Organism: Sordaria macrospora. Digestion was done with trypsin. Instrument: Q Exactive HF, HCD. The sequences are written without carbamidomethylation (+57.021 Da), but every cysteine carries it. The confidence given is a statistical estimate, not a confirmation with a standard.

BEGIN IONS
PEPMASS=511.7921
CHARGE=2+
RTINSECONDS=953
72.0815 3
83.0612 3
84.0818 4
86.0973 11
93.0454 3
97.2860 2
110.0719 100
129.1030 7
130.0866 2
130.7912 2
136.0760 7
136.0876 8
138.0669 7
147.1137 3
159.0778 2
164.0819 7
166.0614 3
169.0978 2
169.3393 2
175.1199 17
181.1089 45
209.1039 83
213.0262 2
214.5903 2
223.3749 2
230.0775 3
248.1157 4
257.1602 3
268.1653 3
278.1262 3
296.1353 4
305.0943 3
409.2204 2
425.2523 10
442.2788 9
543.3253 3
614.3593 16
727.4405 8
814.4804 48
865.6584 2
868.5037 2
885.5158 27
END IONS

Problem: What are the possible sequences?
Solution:
#1 HASLATPAVR, probability 99%

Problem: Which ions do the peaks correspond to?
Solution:
ion	m/z
immonium H	110.0719
b2+	209.1039
y8+	814.4804
a2+	181.1089
y9+	885.5158
y1+	175.1199
y6+	614.3593
immonium L/I	86.0973
y4-NH3+	425.2523
y4+	442.2788
y7+	727.4405
b3+	296.1353
y5+	543.3253
internal PAV	268.1653
y2-NH3+	257.1602
b3-H2O+	278.1262
immonium V	72.0815
internal PA	169.0978
internal AS	159.0778
b4+	409.2204

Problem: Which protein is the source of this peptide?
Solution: Dihydrolipoamide acetyltransferase component of pyruvate dehydrogenase complex (SMACR_04361, A0A8S9A1K4), residues 225 to 234.

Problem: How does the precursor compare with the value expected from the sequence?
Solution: The mass error is +2.7 ppm, as the calculated m/z is 511.7907.

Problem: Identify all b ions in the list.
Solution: b2, b3 and b4.

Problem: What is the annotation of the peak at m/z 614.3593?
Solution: m/z 614.3593 is y6+: the last 6 residues (ATPAVR), charge 1+.